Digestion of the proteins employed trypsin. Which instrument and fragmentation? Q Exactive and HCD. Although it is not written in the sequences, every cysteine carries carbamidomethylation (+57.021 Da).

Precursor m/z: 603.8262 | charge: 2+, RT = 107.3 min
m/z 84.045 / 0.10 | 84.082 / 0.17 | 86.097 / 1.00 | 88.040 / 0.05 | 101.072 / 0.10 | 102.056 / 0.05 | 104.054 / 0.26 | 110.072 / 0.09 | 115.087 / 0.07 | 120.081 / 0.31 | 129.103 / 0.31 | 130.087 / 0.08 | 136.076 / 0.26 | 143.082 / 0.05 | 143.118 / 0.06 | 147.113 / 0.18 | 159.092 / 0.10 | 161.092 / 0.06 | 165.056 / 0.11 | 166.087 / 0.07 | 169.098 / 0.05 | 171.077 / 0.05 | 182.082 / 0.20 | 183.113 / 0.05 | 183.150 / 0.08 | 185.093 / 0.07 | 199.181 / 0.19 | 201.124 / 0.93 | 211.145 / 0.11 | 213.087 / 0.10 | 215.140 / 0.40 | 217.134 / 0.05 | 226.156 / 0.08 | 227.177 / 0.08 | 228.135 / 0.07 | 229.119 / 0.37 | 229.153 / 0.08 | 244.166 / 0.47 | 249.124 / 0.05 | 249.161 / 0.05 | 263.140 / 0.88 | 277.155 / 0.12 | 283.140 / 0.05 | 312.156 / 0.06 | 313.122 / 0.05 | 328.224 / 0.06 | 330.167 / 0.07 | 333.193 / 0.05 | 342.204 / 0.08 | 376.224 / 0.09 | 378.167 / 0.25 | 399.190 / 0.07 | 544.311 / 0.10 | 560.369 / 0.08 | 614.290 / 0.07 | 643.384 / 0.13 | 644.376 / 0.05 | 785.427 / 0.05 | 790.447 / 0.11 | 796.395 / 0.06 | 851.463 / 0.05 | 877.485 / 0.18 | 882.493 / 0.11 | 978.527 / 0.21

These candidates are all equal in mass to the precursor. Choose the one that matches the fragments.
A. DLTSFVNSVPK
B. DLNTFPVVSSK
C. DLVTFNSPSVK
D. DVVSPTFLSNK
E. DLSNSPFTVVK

Answer: A

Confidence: high
Assignments: imm(K-NH3) 84.082, imm(L/I) 86.097, a1 88.040, imm(F) 120.081, y1-H2O 129.103, y1-NH3 130.087, y1 147.113, a2 201.124, int LT 215.140, y2-H2O 226.156, b2 229.119, y2 244.166, b3-H2O 312.156, b3 330.167, b4-H2O 399.190, y5 544.311, y6 643.384, y7 790.447, y8 877.485, y9 978.527